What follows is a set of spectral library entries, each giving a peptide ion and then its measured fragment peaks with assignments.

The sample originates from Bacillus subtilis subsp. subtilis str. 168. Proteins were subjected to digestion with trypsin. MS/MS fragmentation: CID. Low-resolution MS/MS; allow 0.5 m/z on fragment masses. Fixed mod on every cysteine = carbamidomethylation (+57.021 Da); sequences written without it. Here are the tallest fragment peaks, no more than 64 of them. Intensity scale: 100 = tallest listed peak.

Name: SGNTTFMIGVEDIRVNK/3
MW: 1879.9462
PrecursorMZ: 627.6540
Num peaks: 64
216.12 2
315.34 4
360.18 5
425.18 2
426.10 3
443.13 6
487.10 6
496.16 5
497.45 2
515.48 16 y9++
536.06 2
554.98 2
558.89 4
562.40 4
567.89 12
571.98 9 y10++
573.77 72
574.50 14
579.79 11 y15+++
582.34 3
587.08 4
590.36 3
591.26 3
592.74 13 y16-H2O+++
600.97 4
601.89 2
607.19 6
608.06 2
609.15 4
609.80 7
610.50 4
615.96 100
616.78 2
619.19 2
619.93 2
637.61 12 y11++
638.42 2
711.10 76 y12++
711.92 9
744.50 2 y6
755.88 13
761.61 61 y13++ or b14++
762.53 10
768.50 4
799.02 4
802.86 4
803.53 3
812.13 46 y14++
812.97 7
819.50 3
820.40 4
834.32 3
835.58 3
851.83 6
852.49 7 b8
860.17 25 y15-H2O++
860.98 8
869.17 34 y15++
870.07 5
873.55 2 y7
888.68 5
889.49 3
897.67 8 y16++
1003.69 2
Match confidence: very high

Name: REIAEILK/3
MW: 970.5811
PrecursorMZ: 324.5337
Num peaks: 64
120.20 4
129.98 7
147.11 10 y1
157.17 6
173.14 5
186.14 19
187.25 17
201.06 6
213.99 3
226.49 9
235.57 98 b4++
238.29 7
240.03 4
242.50 11
244.22 5
251.76 23 y4++
260.25 28 y2
261.20 4
264.27 4
268.51 4
278.38 10 y5-H2O++
286.18 22 b2
287.15 23 y5++
288.05 3
296.18 13
300.07 49 b5++
300.68 6
302.36 9
303.77 5
306.08 8
307.17 11
308.21 4
309.46 4
312.68 7
314.63 23
315.33 20
318.96 3
338.17 6
343.71 8 y6++
356.53 8
372.50 4
373.25 75 y3
374.27 5 y3 13C
381.25 4 b3-H2O
399.27 100 b3
400.27 10 b3 13C
413.17 4
413.78 4
419.67 3
420.87 22
429.26 5
461.34 5
462.41 9
470.33 41 b4
471.28 13 b4 13C
475.14 5
484.28 16
501.23 3
502.31 86 y4
503.28 20 y4 13C
555.39 5
573.42 18 y5
599.32 21 b5
600.41 6 b5 13C
Match confidence: very high

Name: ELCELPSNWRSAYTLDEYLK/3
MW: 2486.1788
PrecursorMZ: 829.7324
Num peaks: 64
290.14 3
385.19 5 b3-H2O
403.28 2 b3
423.18 2 y3
510.31 1
514.31 11 b4-H2O
515.34 2 b4-H2O 13C
581.31 1
585.75 2
599.47 2
627.50 4
641.48 3
645.25 3 b5
667.49 1
680.14 3 y11++
698.46 2
713.49 2
743.30 3
744.44 1
749.38 12 y18+++
754.60 1
762.77 1
772.89 3 y12++
773.56 2
776.60 2
780.55 2
781.70 2
786.83 2
793.65 2
795.34 2
798.82 2
799.65 2
801.68 2
803.02 3
804.10 2
807.27 1
808.38 8
809.04 4
811.59 5
812.56 5
814.65 2
818.12 5
820.24 2
873.79 3
881.55 2 y7
913.33 3
914.11 2
922.27 100 y15++
923.03 18
933.24 2
957.05 2
969.93 1
978.76 17 y16++
979.64 4
982.69 1
1001.88 2
1043.34 11 y17++
1044.35 7
1045.48 2
1123.38 9 y18++
1124.22 2
1169.87 1
1170.94 2
1171.93 1
Match confidence: very high

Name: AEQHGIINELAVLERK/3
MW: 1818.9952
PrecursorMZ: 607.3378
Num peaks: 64
233.10 5
261.02 3
303.14 3 y2
414.61 3
432.18 4
442.27 3
466.26 2 b4
488.18 2
496.67 4
518.89 3
529.28 2
530.61 2
532.35 2
534.96 24
536.63 2
539.47 2
545.30 9 y4
553.34 3
564.22 2
572.30 4
574.00 4
578.24 3
579.63 2
581.39 3
589.04 5
591.46 2
592.88 5 y10++
593.81 3
594.91 2
595.71 3
597.70 4
616.49 5
636.33 2 b6
644.40 10 y5
645.47 2 y5 13C
654.18 8
678.09 19 y12++
692.69 7
709.74 2
715.54 21 y6
716.44 6 y6 13C
721.72 100
722.53 21
737.58 2
746.60 21 y13++
747.45 2
749.36 3 b7
762.65 5
764.11 5
764.96 13
766.10 2
770.68 10
771.51 3
773.65 4
786.58 2
801.81 4
802.65 3
810.58 4
828.51 2
836.24 3
837.64 5 b15++
846.24 3
992.47 5 b9
993.51 2 b9 13C
Match confidence: very high

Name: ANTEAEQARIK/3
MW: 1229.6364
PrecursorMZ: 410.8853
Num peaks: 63
141.13 1
169.12 4 b2-NH3
186.08 7 b2
225.19 1
287.13 1
299.58 2
308.26 3 y5++
343.26 17
349.42 1
354.31 2
363.89 1
369.84 1
371.23 1
372.59 2
373.36 1
375.54 1
376.35 3
377.14 1
381.27 16
382.01 1
384.29 1
387.53 3
390.38 3
392.37 1
393.56 11
399.27 100
400.12 3
401.52 11
402.30 4
404.83 9 p-H2O+++
408.43 1
463.70 2
468.98 1
472.90 18 y8++
485.75 2
486.46 2
487.40 2
505.07 1
514.41 23 y9-H2O++
516.34 1
517.35 2
522.50 3
523.43 67 y9++
524.37 1
529.50 1
533.97 3
535.49 1
541.81 2
543.06 2
554.51 5
562.97 3
563.81 3
564.42 2
571.55 37 y10-H2O++
572.36 6
576.70 2
577.39 1
580.49 11 y10++
598.23 2
599.39 1
615.49 2
617.40 2
618.45 1
Match confidence: very high

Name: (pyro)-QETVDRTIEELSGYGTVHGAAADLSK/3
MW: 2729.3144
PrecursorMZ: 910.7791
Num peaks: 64
347.25 14 y3
435.21 16
523.37 13
645.77 11 y13++
649.65 13 b11++
674.42 8
675.41 10 y7
713.29 10
720.28 12
724.48 13
726.39 28
731.47 9
732.49 58 y8
733.42 17 y8 13C
774.05 16 y16++
831.28 8
838.76 15 y17++
858.73 25
869.54 69 y9
870.61 25 y9 13C
875.65 8
890.56 19
892.79 11
893.48 11
896.07 10
899.12 17
902.22 11
926.60 20 b8
968.58 17 y10
1000.25 67 b18++
1001.14 11
1028.78 14 b19++
1055.70 21 b9
1056.69 16 b9 13C
1064.18 27 b20++
1065.18 12
1069.73 13 y11
1099.80 20 b21++
1108.76 16 y12-H2O
1126.76 29 y12
1127.77 13 y12 13C
1135.32 22 b22++
1183.86 12 b23-H2O++
1184.75 42 b10
1185.65 25 b10 13C
1186.61 13
1192.95 100 b23++
1193.75 44
1249.41 26 b24++
1250.33 14
1283.99 21 b25-H2O++
1293.15 14
1293.89 14
1297.79 22 b11
1298.83 16 b11 13C
1302.12 14
1346.87 10 y14
1385.03 19
1433.83 9 y15
1441.79 16 b13
1442.91 16 b13 13C
1443.87 9
1862.00 16 b17
1863.06 13 b17 13C
Match confidence: very high